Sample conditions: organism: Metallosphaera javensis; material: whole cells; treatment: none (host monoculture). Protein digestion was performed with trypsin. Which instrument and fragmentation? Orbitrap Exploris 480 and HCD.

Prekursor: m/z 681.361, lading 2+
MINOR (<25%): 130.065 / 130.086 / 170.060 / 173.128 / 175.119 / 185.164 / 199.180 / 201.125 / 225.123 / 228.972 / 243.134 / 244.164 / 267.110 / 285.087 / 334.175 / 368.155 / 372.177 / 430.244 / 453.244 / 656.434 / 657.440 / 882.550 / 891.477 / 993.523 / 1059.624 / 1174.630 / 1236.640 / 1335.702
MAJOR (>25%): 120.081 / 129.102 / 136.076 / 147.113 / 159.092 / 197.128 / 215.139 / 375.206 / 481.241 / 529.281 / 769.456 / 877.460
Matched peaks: 147.113 y1 +K, 375.206 y3 +PM, 877.460 y9, 243.134 b2 +EI, 372.177 b3 +E, 129.102 y1-H2O, 130.086 y1-NH3, 225.123 b2-H2O, 215.139 a2, 120.081 imm(F)
Candidates, best first:
#1 EIEIGFGAGIPMK - 90%
Share of listed intensity explained: 32%
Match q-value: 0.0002